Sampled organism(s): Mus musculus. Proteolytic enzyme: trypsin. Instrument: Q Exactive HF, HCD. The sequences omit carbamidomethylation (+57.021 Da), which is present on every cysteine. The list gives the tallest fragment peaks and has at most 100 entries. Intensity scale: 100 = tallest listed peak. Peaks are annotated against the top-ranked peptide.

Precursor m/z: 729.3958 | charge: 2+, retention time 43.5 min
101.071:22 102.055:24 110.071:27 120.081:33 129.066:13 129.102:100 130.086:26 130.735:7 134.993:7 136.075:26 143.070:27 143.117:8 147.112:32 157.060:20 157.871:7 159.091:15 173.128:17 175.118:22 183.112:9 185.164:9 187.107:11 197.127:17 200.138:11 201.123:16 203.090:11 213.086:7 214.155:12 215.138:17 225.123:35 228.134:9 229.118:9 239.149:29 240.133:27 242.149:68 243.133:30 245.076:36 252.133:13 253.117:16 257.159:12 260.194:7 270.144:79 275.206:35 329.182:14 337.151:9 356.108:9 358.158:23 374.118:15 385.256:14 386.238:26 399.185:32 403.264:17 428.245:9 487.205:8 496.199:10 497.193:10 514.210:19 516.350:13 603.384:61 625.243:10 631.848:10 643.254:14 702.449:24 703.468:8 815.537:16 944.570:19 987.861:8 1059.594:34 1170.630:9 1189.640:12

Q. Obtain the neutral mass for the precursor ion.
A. It is 1456.777 Da, since (m/z − 1.00728) × 2 gives that value.

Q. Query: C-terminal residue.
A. The residue is lysine (K).

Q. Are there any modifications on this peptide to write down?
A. Yes, the peptide bears formylation on the N-terminus.

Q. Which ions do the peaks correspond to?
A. 147.112 y1 +K; 275.206 y2 +K; 403.264 y3 +Q; 516.350 y4 +L; 603.384 y5 +S; 702.449 y6 +V; 815.537 y7 +L; 944.570 y8 +E; 1059.594 y9 +D; 157.060 b1 +(+27.99)-Q; 270.144 b2 +L; 399.185 b3 +E; 514.210 b4 +D; 643.254 b5 +E; 129.102 y1-H2O; 130.086 y1-NH3; 385.256 y3-H2O; 386.238 y3-NH3; 1170.630 y10-H2O; 252.133 b2-H2O; 253.117 b2-NH3; 496.199 b4-H2O; 497.193 b4-NH3; 625.243 b5-H2O; 129.066 a1; 242.149 a2; 173.128 internal-SL-CO; 183.112 internal-SL-H2O; 187.107 internal-VS; 201.123 internal-SL; 215.138 internal-LE-CO; 225.123 internal-LE-H2O; 243.133 internal-LE; 245.076 internal-ED; 257.159 internal-QK; 329.182 internal-SLQ; 356.108 internal-EDE-H2O; 358.158 internal-LED; 374.118 internal-EDE; 428.245 internal-VSLQ; 487.205 internal-LEDE; 101.071 Imm-Q; 102.055 Imm-E

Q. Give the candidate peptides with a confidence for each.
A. (+27.99)-QLEDELVSLQKK (confidence 0.90)

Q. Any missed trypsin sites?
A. 1, C-terminal to K11.

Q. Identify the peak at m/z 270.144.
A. The peak at m/z 270.144 comes from b2, that is, the first 2 residues (QL), charge 1+.